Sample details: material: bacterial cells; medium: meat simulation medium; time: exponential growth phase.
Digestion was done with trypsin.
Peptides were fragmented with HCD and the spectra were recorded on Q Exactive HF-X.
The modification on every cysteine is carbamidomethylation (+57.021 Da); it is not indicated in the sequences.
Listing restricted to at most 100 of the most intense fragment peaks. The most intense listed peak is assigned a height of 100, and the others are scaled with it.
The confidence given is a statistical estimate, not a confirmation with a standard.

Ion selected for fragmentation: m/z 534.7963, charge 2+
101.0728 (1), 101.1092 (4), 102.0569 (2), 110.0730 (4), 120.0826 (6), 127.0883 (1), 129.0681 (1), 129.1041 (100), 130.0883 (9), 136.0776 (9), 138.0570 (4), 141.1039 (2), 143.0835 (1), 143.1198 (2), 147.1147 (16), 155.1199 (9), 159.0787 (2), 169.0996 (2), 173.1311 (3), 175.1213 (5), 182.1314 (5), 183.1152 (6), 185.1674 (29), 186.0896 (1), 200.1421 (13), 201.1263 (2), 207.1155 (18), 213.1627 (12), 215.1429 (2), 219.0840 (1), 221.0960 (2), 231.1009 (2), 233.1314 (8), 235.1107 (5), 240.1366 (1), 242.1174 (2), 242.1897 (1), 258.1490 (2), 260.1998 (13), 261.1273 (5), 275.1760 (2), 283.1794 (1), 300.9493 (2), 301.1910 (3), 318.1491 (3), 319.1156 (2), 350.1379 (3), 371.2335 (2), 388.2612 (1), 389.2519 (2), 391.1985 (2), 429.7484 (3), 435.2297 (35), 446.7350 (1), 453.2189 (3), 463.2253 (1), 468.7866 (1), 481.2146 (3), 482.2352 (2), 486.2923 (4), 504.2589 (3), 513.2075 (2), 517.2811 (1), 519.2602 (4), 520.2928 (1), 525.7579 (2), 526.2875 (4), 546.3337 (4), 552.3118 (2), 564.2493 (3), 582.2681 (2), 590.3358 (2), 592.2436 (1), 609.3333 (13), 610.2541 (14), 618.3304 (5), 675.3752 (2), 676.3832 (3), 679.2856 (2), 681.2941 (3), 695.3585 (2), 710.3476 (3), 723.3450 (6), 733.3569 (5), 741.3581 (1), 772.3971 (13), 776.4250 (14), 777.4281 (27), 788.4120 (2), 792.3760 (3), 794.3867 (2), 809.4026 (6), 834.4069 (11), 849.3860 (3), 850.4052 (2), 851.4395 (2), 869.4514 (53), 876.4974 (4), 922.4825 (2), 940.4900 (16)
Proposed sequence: KAPYGYEIK
Confidence in the match: 0.99
Not ruled out: nothing close
Modifications: none | Chemical formula: C51H77N11O14 | Theoretical neutral mass: 1067.5651 Da | Intensity explained: 53% | Order taken from the database: Y6-E7
Matched peaks:
- a1, 101.1092
- Imm-E, 102.0569
- y1-H2O, 129.1041
- y1-NH3, 130.0883
- Imm-Y, 136.0776
- y1, 147.1147
- b2-H2O, 182.1314
- b2-NH3, 183.1152
- b2, 200.1421
- y2-H2O, 242.1897
- y2, 260.1998
- internal PYG, 318.1491
- internal GYE, 350.1379
- y3-H2O, 371.2335
- y7²⁺, 435.2297
- internal GYEI, 463.2253
- internal PYGY, 481.2146
- internal YGYE, 513.2075
- b5, 517.2811
- prec-NH3²⁺, 526.2875
- y4, 552.3118
- y5, 609.3333
- internal PYGYEI, 723.3450
- y6, 772.3971
- y7-H2O, 851.4395
- y7, 869.4514
- b8, 922.4825
- y8, 940.4900